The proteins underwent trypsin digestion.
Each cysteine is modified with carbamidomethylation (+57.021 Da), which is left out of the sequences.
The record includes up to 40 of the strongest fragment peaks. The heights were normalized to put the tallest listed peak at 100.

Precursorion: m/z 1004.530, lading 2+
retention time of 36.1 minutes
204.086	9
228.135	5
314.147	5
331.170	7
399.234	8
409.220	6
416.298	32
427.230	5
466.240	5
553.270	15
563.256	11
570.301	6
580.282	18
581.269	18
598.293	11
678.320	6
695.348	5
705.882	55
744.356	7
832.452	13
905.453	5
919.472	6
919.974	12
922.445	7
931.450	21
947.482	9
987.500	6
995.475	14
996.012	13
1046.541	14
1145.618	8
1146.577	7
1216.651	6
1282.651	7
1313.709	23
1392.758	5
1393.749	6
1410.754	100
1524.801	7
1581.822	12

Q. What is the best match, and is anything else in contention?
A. GIGAGAGNPPAVVDETADIRK
How sure: almost certain, 99%
Also possible: none in contention

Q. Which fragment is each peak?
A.
  228.135 b(3)
  399.234 a(6)
  409.220 b(6)-H2O
  416.298 y(3)
  427.230 b(6)
  466.240 b(7)-H2O
  570.301 a(8)
  580.282 b(8)-H2O
  581.269 b(8)-NH3
  598.293 b(8)
  678.320 b(9)-NH3
  695.348 b(9)
  705.882 y(13) 2+
  832.452 y(7)
  919.472 y(19) 2+
  919.974 y(19) 2+ 13C
  947.482 y(8)
  996.012 prec-NH3 2+
  1046.541 y(9)
  1145.618 y(10)
  1216.651 y(11)
  1313.709 y(12)
  1392.758 y(13)-H2O
  1410.754 y(13)
  1524.801 y(14)
  1581.822 y(15)

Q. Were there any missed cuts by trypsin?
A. Total missed: 1 (after R20).